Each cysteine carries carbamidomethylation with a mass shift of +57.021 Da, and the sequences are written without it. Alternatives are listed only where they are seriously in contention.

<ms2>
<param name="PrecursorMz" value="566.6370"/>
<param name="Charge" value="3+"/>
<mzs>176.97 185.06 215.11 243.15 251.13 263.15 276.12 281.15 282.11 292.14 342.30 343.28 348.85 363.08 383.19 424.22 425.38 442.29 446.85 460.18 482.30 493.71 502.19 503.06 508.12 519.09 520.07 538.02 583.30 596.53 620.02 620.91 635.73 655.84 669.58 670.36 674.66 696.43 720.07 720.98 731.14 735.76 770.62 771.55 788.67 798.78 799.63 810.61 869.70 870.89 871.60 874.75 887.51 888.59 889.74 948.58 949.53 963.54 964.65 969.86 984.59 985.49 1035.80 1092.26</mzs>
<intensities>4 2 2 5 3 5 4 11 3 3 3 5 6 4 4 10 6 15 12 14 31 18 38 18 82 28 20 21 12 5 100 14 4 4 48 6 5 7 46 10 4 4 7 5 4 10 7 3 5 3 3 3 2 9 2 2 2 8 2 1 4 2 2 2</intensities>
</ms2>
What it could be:
#1 TGTTVFQPGLLAEAHR: very strong, 99%
Mods: none
Calculated mass: 1696.8897 Da
Precursor mass error: -0.3 ppm
Share of listed intensity explained: 62%
Bond coverage: 9 of 15
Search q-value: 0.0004
Order not shown by the fragments: F6-Q7, P8-L10, A12-E13, A14-R16
Matched peaks: {"292.14": "y5 2+", "348.85": "y6 2+", "383.19": "y3", "442.29": "b5-H2O", "446.85": "y12 3+", "460.18": "b5", "482.30": "y9 2+", "502.19": "b10 2+", "508.12": "y14-H2O 3+", "583.30": "y5", "620.02": "y11 2+", "669.58": "y12 2+", "696.43": "y6", "720.07": "y13 2+", "770.62": "y14 2+", "798.78": "y15 2+", "963.54": "y9", "964.65": "y9 iso1", "984.59": "b10-H2O"}

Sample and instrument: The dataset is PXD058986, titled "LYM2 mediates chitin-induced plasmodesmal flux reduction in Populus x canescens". Organism: Populus tremula x Populus alba. Experimental condition: strain: INRA 717-1B4; material: leaf; extract: chitin bead affinity pull-down, SDS-PAGE gel slice in-gel tryptic digest. The protease here was trypsin. Source instrument: LTQ Orbitrap Velos. The fragment scans are low resolution (about ±0.5 m/z).